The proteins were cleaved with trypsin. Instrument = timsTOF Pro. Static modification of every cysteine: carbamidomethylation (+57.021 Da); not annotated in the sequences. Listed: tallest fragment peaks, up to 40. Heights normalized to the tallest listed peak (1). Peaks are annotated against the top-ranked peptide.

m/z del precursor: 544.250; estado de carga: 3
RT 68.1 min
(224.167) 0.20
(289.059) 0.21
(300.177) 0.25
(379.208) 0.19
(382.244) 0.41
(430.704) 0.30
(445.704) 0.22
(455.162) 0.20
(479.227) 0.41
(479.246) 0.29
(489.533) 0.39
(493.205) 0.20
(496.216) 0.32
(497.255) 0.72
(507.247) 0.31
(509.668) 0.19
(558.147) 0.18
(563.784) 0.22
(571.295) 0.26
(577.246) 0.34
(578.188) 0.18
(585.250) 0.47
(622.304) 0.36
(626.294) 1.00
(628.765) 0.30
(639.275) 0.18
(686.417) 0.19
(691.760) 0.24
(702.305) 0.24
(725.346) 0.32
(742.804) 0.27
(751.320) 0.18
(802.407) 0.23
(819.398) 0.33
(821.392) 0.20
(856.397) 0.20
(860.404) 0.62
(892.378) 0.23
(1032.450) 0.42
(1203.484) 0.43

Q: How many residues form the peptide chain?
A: Residues: 14.

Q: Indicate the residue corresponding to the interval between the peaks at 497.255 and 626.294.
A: Peak-to-peak difference 129.039; matches glutamate (E), residue mass 129.043.

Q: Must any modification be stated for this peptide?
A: No modification to report.

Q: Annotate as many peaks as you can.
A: 497.255 = y4, 626.294 = y5 +E, 860.404 = y7 +YA, 430.704 = y7 2+, 1032.450 = y9 +GD, 585.250 = y10 2+ +H, 628.765 = y11 2+ +S, 702.305 = y12 2+ +F, 479.246 = y4-H2O

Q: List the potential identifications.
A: {"LNFSHGDYAEHGQR": "99%"}

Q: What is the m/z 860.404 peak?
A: m/z 860.404: y7, the last 7 residues (YAEHGQR), charge 1+.

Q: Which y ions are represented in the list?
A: y4, y5, y7, y9, y10, y11 and y12.